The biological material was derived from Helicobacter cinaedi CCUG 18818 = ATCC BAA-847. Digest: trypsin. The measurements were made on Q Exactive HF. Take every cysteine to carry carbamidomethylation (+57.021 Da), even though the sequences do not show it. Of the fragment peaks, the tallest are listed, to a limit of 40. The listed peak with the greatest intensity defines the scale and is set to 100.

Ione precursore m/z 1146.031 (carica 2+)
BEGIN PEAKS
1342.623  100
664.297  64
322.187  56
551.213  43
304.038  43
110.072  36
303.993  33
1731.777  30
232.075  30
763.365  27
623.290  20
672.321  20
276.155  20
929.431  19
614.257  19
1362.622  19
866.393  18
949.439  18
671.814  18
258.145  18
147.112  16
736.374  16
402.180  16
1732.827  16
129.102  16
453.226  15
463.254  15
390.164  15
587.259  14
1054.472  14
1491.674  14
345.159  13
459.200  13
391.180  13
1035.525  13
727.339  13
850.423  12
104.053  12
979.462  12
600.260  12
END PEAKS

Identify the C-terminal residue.
Lysine, written K.

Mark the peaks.
147.112 y1; 276.155 y2; 391.180 y3; 551.213 y4; 664.297 y5; 763.365 y6; 949.439 y7; 1362.622 y11; 1491.674 y12; 322.187 b3; 453.226 b4; 600.260 b5; 929.431 b8; 1342.623 b12; 671.814 b12²⁺; 129.102 y1-H2O; 258.145 y2-H2O; 1035.525 b10-CH4SO; 104.053 imm M; 110.072 imm H; 672.321 b12²⁺ 13C

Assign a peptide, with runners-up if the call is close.
IAHMM(+15.99)SLEGLNEWVLCDEK, 0.98